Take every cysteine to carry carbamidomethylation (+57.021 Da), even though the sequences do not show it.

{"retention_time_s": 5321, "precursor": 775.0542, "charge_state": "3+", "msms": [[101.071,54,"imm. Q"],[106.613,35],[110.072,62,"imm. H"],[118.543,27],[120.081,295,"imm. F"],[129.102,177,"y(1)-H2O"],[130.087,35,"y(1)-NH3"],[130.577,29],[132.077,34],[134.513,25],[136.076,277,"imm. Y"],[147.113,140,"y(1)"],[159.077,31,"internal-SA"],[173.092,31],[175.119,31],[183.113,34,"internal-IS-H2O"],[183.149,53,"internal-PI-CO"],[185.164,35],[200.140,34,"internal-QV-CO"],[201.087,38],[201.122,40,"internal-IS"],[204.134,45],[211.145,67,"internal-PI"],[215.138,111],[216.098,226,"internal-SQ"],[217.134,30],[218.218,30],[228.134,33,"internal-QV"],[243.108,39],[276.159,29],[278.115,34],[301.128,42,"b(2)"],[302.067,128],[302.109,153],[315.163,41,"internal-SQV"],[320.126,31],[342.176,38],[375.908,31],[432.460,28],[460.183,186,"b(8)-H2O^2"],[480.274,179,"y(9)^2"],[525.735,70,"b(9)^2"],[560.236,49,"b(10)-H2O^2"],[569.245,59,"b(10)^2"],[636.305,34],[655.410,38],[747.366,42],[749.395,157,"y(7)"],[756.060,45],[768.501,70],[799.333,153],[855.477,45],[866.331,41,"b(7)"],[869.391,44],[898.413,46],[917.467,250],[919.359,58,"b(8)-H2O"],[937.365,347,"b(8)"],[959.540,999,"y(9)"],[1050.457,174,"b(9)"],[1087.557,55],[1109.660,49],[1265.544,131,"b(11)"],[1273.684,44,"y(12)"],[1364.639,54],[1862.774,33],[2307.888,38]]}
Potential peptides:
  HYFSDESAISQVPILDSSSIK | 90%
Modified residues: none
Chemical formula: C103H159N25O36
Explained intensity: 67%
Bonds covered: 9 of 20
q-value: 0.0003
Neutral mass: 2322.141 Da

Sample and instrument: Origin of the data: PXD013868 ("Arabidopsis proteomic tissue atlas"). Species sampled: Arabidopsis thaliana. The sample: strain: Columbia-0; genotype: wild type. The peptides result from digestion with trypsin. The instrument was Q Exactive HF, and the fragmentation method was HCD.